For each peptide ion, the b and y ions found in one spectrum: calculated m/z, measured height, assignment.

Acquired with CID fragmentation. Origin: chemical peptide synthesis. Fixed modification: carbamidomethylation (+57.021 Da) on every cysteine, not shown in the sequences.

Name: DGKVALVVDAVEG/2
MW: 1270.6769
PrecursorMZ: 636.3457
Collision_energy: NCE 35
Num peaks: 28
205.082 11 y2
292.674 1 b6++
301.151 3 b3
304.150 8 y3
342.208 2 b7++
375.187 6 y4
391.742 3 b8++
400.219 7 b4
449.256 8 b9++
471.256 20 b5
484.774 37 b10++
490.214 49 y5
534.308 47 b11++
550.322 18 y11++
578.832 15 y12++
584.340 62 b6
589.283 90 y6
598.830 85 b12++
683.409 100 b7
688.351 31 y7
782.477 95 b8
801.435 17 y8
872.472 5 y9
897.504 14 b9
968.541 30 b10
971.541 6 y10
1067.609 79 b11
1099.636 2 y11

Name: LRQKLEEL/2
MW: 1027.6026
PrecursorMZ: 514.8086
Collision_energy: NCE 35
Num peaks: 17
261.145 4 y2
270.192 10 b2
316.187 3 y5++
320.219 2 b5++
384.740 5 b6++
390.187 3 y3
398.251 6 b3
449.261 100 b7++
458.267 87 y7++
503.271 5 y4
526.346 20 b4
631.366 2 y5
639.430 24 b5
759.425 4 y6
768.473 40 b6
897.515 6 b7
915.526 3 y7

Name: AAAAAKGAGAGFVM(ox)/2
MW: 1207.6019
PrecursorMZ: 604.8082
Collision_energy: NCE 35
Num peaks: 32
214.119 6 b3
265.122 28 y2
271.158 1 b7++
285.156 15 b4
356.193 28 b5
370.706 2 b10++
399.217 4 b11++
412.190 11 y3
427.215 2 y9++
462.734 3 y10++
469.212 48 y4
472.751 15 b12++
484.288 19 b6
498.253 12 y11++
522.285 20 b13++
533.771 25 y12++
540.249 27 y5
541.309 16 b7
569.290 10 y13++
597.270 47 y6
612.346 39 b8
668.307 5 y7
669.368 25 b9
725.329 40 y8
740.405 52 b10
797.426 13 b11
853.424 30 y9
924.461 25 y10
944.495 50 b12
995.498 5 y11
1043.563 100 b13
1066.535 1 y12

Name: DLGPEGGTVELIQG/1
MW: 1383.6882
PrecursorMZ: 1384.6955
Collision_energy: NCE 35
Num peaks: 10
727.326 4 b8
826.394 11 b9
873.468 3 y9
955.437 14 b10
1068.521 44 b11
1099.563 11 y11
1156.584 26 y12
1181.605 100 b12
1269.668 2 y13
1309.663 52 b13

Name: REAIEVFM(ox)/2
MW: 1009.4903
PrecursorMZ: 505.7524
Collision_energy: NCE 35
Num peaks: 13
166.053 34 y1
286.151 1 b2
313.122 90 y2
349.695 3 b6++
357.188 5 b3
412.190 22 y3
423.229 7 b7++
470.272 28 b4
541.233 17 y4
599.315 30 b5
654.317 2 y5
698.383 100 b6
845.452 74 b7

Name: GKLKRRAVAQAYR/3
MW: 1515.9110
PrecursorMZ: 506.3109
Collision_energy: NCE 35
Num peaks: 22
169.595 1 y2++
175.119 15 y1
186.124 7 b2
299.208 5 b3
338.182 3 y2
370.256 21 b6++
405.775 8 b7++
409.219 11 y3
455.309 4 b8++
467.764 18 y8++
490.827 12 b9++
537.278 30 y4
545.815 10 y9++
554.857 12 b10++
583.404 5 b5
590.375 59 b11++
608.315 29 y5
609.863 5 y10++
666.405 10 y11++
671.907 100 b12++
707.383 19 y6
778.421 27 y7

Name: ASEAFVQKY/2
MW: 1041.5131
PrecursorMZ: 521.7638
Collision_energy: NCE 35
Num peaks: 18
159.076 6 b2
182.081 41 y1
288.119 13 b3
310.176 63 y2
359.156 27 b4
431.227 25 b8++
438.235 51 y3
442.729 14 y7++
486.245 7 y8++
506.225 52 b5
537.303 59 y4
605.293 51 b6
684.372 74 y5
733.352 61 b7
755.409 49 y6
861.446 100 b8
884.451 29 y7
971.483 3 y8

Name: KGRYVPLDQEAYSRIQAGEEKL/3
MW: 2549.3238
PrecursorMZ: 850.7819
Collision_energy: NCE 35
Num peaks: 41
260.197 3 y2
288.155 1 y5++
389.239 4 y3
407.750 2 b7++
444.245 1 y8++
465.264 2 b8++
522.296 1 y9++
529.293 2 b9++
575.304 5 y5
593.814 4 b10++
604.357 9 b5
629.333 5 b11++
646.341 9 y6
647.344 5 y11++
682.862 4 y12++
701.409 6 b6
710.865 4 b12++
747.383 4 y13++
754.381 3 b13++
774.399 38 y7
811.413 19 y14++
814.493 8 b7
832.431 40 b14++
887.483 4 y8
888.973 7 b15++
929.520 28 b8
953.003 30 b16++
973.995 5 y17++
988.521 23 b17++
1017.032 6 b18++
1043.584 1 y9
1057.579 1 b9
1081.553 54 b19++
1105.060 3 y19++
1130.616 7 y10
1146.074 100 b20++
1186.621 7 b10
1210.122 6 b21++
1211.622 4 y21++
1293.680 5 y11
1364.717 3 y12